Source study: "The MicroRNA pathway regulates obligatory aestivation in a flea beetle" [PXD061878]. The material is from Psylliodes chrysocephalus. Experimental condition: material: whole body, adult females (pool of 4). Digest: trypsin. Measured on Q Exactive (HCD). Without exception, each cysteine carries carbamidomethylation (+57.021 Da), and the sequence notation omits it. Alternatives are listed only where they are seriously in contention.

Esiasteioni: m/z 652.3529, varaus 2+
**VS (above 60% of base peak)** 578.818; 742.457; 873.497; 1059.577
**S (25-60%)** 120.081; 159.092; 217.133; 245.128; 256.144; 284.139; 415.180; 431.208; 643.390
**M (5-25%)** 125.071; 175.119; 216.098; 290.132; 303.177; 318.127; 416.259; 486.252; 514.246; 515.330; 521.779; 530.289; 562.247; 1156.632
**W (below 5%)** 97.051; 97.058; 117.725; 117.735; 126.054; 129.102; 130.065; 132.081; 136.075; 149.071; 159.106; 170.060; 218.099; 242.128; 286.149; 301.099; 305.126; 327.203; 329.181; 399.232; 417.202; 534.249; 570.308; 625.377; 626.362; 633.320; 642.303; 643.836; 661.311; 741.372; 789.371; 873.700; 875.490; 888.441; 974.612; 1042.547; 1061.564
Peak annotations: 175.119 [y1 +R] | 303.177 [y2 +Q] | 416.259 [y3 +L] | 515.330 [y4 +V] | 643.390 [y5 +Q] | 742.457 [y6 +V] | 873.497 [y7 +M] | 1059.577 [y8 +W] | 530.289 [y8(2+)] | 1156.632 [y9 +P] | 578.818 [y9(2+)] | 245.128 [b2 +FP] | 431.208 [b3 +W] | 562.247 [b4 +M] | 661.311 [b5 +V] | 789.371 [b6 +Q] | 888.441 [b7 +V] | 286.149 [y2-17] | 399.232 [y3-17] | 626.362 [y5-17] | 1042.547 [y8-17] | 521.779 [y8-17(2+)] | 570.308 [y9-17(2+)] | 217.133 [a2] | 534.249 [a4] | 633.320 [a5] | 643.836 [p-17(2+)] | 256.144 [internal PW-28] | 284.139 [internal PW] | 290.132 [internal WM-28] | 318.127 [internal WM] | 327.203 [internal VQV] | 415.180 [internal PWM] | 514.246 [internal PWMV] | 642.303 [internal PWMVQ] | 741.372 [internal PWMVQV] | 120.081 [immonium F] | 159.092 [immonium W]
Top candidate: FPWMVQVLQR
How sure: secure, 99%
Modifications: none
Bonds covered: 9 of 9
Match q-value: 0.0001
Source protein: Peptidase S1 domain-containing protein (PSYICH_LOCUS4044, A0A9P0GAJ6)
Position in protein: 57-66
Organism: Psylliodes chrysocephalus